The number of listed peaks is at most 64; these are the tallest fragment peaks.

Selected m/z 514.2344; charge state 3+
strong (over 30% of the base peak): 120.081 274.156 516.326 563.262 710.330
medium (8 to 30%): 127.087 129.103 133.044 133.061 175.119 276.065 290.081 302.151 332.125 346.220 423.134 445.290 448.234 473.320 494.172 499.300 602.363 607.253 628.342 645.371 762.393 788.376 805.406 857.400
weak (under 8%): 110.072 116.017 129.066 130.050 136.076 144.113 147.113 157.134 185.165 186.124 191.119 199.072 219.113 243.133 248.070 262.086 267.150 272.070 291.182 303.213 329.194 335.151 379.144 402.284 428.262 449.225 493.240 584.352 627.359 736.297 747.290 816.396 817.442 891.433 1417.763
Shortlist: {"DC[+57.0215]FALEC[+57.0215]D[+57.0215]AVKR": "high, 90%"}
PTMs: carbamidomethylation on C2, carbamidomethylation on C7 and carbamidomethylation on D8
Formula: C63H101N19O22S2
Theoretical neutral mass: 1539.6810 Da
Precursor mass error: +0.2 ppm
Matched intensity: 32%
Protein match: Phosphoenolpyruvate synthase (ppsA, A0A144BWG5)
Position in protein: 620-631
Taxon: Enterobacter cloacae
Stretches of unproven order: D1-C2
Identified fragments: 175.12 (y1+ +R) | 303.21 (y2+ +K) | 402.28 (y3+ +V) | 473.32 (y4+ +A) | 645.37 (y5+ +D[+57.0215]) | 805.41 (y6+ +C[+57.0215]) | 276.07 (b2+ +DC[+57.0215]) | 423.13 (b3+ +F) | 494.17 (b4+ +A) | 607.25 (b5+ +L) | 736.30 (b6+ +E) | 627.36 (y5-H2O+) | 628.34 (y5-NH3+) | 788.38 (y6-NH3+) | 248.07 (a2+) | 379.14 (int(C[+57.0215]FA)) | 120.08 (immonium F) | 133.04 (immonium C(cam))

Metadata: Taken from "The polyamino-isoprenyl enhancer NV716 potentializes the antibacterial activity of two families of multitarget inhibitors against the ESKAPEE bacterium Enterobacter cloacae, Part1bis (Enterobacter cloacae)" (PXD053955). The biological material was derived from Enterobacter cloacae. Sample details: strain: ATCC 23355; material: cell lysate; extract: streptavidin enrichment of click-labelled proteins. Proteins were subjected to digestion with trypsin. Instrument = Q Exactive Plus. Fragments with a clear isotope pattern were recalculated as singly charged ions.